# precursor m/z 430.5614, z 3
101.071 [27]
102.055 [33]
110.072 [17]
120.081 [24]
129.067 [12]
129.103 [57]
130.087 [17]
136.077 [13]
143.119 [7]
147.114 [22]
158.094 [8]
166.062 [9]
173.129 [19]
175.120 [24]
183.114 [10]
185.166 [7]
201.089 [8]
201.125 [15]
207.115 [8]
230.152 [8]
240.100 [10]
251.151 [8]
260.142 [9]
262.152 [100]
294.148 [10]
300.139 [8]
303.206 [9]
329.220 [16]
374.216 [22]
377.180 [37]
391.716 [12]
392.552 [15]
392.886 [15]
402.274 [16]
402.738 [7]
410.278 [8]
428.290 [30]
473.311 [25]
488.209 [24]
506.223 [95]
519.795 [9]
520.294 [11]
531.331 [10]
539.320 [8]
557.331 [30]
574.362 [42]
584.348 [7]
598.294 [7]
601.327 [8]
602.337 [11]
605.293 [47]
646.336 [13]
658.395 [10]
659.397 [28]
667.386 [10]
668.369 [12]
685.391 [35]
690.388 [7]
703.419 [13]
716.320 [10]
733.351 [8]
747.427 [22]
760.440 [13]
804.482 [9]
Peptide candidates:
1) KTVVEQVEDSR | high, 90%
PTMs: none
Formula: C53H92N16O21
Theoretical neutral mass: 1288.6623 Da
Mass error: +0.1 ppm
Share of listed intensity explained: 52%
Cleavages seen: 9 of 10
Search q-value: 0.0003
Taxon: Acididesulfobacillus acetoxydans
Precursor neutral mass: 1288.662 Da
Residues the ladder does not order: K1-T2
Interpreted peaks:
- y2, 262.152
- y4, 506.223
- y5, 605.293
- y3, 377.180
- b6, 685.391
- Imm-E, 102.055
- b4, 428.290
- b5, 557.331
- Imm-Q, 101.071
- y4-H2O, 488.209
- y1, 175.120
- int(TV-CO), 173.129
- b3, 329.220
- int(TV), 201.125
- b6-NH3, 668.369
- b6-H2O, 667.386
- y5-H2O++, 294.148
- y6-NH3, 716.320
- int(TV-H2O), 183.114
- b5-H2O, 539.320
- b4-H2O, 410.278
- y6, 733.351
- b2, 230.152
- y1-NH3, 158.094

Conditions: Derived from Acididesulfobacillus acetoxydans. Enzyme used for proteolysis: trypsin. Mass spectrometer Orbitrap Exploris 480, fragmentation HCD.